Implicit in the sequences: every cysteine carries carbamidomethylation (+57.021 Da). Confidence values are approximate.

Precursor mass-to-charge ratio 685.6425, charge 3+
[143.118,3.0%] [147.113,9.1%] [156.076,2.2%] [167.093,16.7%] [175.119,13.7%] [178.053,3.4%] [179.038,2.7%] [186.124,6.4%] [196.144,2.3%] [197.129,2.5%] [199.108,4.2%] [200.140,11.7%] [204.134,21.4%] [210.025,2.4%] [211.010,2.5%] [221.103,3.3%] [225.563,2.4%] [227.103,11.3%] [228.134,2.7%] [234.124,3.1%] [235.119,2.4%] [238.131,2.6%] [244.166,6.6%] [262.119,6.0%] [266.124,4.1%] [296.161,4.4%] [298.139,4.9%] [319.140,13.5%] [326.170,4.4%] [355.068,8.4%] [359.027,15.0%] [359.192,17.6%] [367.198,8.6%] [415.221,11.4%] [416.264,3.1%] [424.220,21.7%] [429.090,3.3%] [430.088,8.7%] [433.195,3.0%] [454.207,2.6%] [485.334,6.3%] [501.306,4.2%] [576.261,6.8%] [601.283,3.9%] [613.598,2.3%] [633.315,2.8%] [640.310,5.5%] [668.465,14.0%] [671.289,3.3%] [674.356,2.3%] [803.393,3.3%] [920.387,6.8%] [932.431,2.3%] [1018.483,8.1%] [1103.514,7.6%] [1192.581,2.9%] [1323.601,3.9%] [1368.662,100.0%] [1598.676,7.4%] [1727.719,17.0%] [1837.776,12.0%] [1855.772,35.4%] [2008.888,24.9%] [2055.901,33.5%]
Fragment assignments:
* 175.119 = y1 +R
* 416.264 = y4 +AVA
* 674.356 = y6 +EE
* 803.393 = y7 +E
* 932.431 = y8 +E
* 1598.676 = y13
* 1727.719 = y14 +E
* 1855.772 = y15 +Q
* 200.140 = b2 +AK
* 1837.776 = y15-H2O
First choice: AKQEEKEEEEEEEAVAR plus a sodium ion in place of a proton (+21.982 Da), site not determined
How sure: 90%

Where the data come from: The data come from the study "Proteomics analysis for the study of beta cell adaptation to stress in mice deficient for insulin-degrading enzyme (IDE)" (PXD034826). Source organism: Mus musculus. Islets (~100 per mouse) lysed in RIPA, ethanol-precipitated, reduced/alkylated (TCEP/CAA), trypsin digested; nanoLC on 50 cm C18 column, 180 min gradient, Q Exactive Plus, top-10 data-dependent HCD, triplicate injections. Sample details: strain: NOD; material: pancreatic islets. Proteolysis: trypsin. Note that fragments of known charge are reported as if singly charged.